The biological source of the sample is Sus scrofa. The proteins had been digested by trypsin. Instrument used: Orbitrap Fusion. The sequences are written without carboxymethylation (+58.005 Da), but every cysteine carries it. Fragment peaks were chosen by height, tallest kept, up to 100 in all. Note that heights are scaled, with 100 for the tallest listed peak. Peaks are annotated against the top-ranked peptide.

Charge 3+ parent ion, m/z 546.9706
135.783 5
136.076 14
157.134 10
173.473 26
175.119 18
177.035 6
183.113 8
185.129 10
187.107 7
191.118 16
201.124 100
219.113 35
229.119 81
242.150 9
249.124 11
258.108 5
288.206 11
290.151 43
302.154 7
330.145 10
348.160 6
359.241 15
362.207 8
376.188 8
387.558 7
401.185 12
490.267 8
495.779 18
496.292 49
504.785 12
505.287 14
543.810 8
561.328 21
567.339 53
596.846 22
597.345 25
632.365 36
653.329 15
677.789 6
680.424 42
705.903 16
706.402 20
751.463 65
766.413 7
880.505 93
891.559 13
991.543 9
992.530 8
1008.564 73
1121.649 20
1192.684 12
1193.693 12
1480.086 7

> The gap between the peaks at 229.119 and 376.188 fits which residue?
Here the gap is 147.069, a match for phenylalanine (F) with its residue mass of 147.068.

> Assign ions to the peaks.
* 175.119 = y1+
* 288.206 = y2+
* 359.241 = y3+
* 567.339 = y5+
* 680.424 = y6+
* 751.463 = y7+
* 880.505 = y8+
* 1008.564 = y9+
* 504.785 = y9++
* 1121.649 = y10+
* 561.328 = y10++
* 1192.684 = y11+
* 596.846 = y11++
* 632.365 = y12++
* 705.903 = y13++
* 229.119 = b2+
* 376.188 = b3+
* 991.543 = y9-NH3+
* 495.779 = y9-H2O++
* 201.124 = a2+
* 157.134 = internal AL-CO
* 185.129 = internal AL
* 191.118 = internal FA-CO
* 219.113 = internal FA
* 242.150 = internal LQ
* 258.108 = internal QE
* 290.151 = internal FAA
* 505.287 = y9++ M+1
* 597.345 = y11++ M+1
* 706.402 = y13++ M+1
* 1193.693 = y11+ M+1

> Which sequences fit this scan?
VEFAALQEALAHALR
P(correct): 99%